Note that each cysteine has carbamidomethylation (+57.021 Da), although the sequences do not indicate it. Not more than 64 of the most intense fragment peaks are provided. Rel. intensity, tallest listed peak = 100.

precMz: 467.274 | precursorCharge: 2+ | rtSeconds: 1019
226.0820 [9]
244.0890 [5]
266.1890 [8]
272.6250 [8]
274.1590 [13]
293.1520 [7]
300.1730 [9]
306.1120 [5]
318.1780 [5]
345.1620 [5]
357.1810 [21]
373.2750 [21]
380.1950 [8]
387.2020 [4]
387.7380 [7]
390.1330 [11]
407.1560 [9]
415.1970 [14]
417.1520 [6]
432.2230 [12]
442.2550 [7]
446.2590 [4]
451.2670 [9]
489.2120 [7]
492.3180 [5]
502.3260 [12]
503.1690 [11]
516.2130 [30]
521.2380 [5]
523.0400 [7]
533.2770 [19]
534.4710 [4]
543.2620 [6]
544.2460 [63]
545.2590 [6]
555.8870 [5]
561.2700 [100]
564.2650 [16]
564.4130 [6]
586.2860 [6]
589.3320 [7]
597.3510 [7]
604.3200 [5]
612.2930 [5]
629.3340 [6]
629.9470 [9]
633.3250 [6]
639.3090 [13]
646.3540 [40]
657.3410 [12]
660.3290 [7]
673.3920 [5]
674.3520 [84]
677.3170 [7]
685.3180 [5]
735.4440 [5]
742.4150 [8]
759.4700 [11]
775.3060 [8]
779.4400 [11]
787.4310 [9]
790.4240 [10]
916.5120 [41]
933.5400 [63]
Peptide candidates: {"[Delta:H(2)C(2)]-KYNELLK": "60%"}
Measured neutral mass: 932.533 Da
Annotated peaks:
  272.6250 b4-NH3++
  300.1730 b2-H2O+
  318.1780 b2+
  373.2750 y3+
  407.1560 int(YNE)
  415.1970 b3-NH3+
  432.2230 b3+
  502.3260 y4+
  543.2620 b4-H2O+
  544.2460 b4-NH3+
  561.2700 b4+
  646.3540 a5+
  674.3520 b5+
  779.4400 y6+
  787.4310 b6+
  933.5400 prec+

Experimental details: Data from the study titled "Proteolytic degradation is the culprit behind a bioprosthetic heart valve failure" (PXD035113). This sample is of Homo sapiens origin. The peptides come from proteins digested with trypsin. MS used: maXis.